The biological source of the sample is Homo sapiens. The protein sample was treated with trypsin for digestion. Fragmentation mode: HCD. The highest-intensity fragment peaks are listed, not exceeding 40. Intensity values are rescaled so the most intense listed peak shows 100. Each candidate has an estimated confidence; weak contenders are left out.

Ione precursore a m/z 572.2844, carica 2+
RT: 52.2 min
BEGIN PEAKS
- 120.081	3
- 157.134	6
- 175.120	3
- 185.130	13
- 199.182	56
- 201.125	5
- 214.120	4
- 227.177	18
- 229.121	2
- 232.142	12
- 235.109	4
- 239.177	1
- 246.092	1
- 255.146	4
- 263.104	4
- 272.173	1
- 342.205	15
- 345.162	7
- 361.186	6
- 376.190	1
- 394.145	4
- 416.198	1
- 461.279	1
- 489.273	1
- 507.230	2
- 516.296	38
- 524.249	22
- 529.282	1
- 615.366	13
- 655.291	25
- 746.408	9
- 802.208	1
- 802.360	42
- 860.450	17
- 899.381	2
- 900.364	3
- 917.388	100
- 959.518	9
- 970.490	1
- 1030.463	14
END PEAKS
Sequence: LLDFMYEGR
Confidence: very high, 99%
Other possibilities: -
Molecular formula: C52H78N12O15S; Error: +9.8 ppm; Matched intensity: 73%; Protein match: Zinc finger and BTB domain-containing protein 42 (ZBTB42, B2RXF5); Protein's organism: Homo sapiens; Precursor neutral mass: 1142.554 Da; Order taken from the database: none
Identified fragments: 917.388 -> y7+; 199.182 -> a2+; 802.360 -> y6+; 655.291 -> y5+; 524.249 -> y4+; 227.177 -> b2+; 342.205 -> b3+; 1030.463 -> y8+; 232.142 -> y2+; 361.186 -> y3+; 201.125 -> internal-LD-CO; 263.104 -> internal-DF; 235.109 -> internal-DF-CO; 394.145 -> internal-DFM; 120.081 -> F immonium; 900.364 -> y7-NH3+; 175.120 -> y1+; 229.121 -> internal-LD; 507.230 -> y8-NH3++; 899.381 -> y7-H2O+; 376.190 -> internal-LDF; 461.279 -> a4+; 489.273 -> b4+